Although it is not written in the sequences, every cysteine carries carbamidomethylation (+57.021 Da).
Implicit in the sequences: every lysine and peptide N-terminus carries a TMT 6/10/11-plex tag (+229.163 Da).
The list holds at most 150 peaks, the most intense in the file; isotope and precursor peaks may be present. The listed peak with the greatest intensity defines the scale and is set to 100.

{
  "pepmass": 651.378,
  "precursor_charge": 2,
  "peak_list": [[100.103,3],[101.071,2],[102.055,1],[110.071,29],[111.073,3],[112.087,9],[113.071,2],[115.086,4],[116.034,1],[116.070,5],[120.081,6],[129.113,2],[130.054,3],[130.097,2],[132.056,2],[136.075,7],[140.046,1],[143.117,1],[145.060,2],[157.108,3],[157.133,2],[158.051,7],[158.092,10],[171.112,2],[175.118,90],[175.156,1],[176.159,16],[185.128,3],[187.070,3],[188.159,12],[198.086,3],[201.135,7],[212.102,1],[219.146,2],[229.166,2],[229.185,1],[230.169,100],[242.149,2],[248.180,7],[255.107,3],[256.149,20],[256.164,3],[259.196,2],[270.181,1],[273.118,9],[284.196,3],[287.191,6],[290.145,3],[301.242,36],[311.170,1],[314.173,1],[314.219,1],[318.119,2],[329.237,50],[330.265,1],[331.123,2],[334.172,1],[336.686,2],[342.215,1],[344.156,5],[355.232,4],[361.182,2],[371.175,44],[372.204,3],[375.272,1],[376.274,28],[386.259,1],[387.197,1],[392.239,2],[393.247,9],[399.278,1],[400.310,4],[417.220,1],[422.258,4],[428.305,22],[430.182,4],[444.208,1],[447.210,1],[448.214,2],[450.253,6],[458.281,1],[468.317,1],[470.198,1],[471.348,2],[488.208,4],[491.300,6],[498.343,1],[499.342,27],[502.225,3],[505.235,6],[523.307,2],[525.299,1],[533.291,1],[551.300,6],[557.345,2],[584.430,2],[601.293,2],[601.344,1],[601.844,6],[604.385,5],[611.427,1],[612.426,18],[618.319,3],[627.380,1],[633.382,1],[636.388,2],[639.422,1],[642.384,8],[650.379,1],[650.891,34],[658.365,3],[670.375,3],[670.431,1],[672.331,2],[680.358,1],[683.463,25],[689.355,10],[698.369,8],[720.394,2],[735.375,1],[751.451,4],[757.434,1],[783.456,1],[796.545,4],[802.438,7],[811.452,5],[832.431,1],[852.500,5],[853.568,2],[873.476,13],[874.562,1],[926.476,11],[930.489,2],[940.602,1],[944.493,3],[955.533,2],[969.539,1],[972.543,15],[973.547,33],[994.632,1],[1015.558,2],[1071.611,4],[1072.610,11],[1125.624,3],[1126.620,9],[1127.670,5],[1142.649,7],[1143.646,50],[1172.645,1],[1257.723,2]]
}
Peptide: GYTFIDK
Confidence: 90%
Calculated monoisotopic mass: 1300.7433 Da; Explained intensity: 21%; Backbone bonds with an ion: 6 of 6
Ion assignments:
| m/z | ion |
|---|---|
| 376.274 | y1 |
| 491.300 | y2 |
| 604.385 | y3 |
| 751.451 | y4 |
| 852.500 | y5 |
| 1015.558 | y6 |
| 287.191 | b1 |
| 450.253 | b2 |
| 551.300 | b3 |
| 698.369 | b4 |
| 811.452 | b5 |
| 926.476 | b6 |
| 533.291 | b3-H2O |
| 680.358 | b4-H2O |
| 259.196 | a1 |
| 422.258 | a2 |
| 523.307 | a3 |
| 670.375 | a4 |
| 783.456 | a5 |
| 120.081 | immonium F |
| 136.075 | immonium Y |
| 230.169 | cleaved tag |

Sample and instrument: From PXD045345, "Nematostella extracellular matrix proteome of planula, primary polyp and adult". Sample organism: Nematostella vectensis. Proteolysis was carried out with trypsin. Instrument for these spectra: Q Exactive.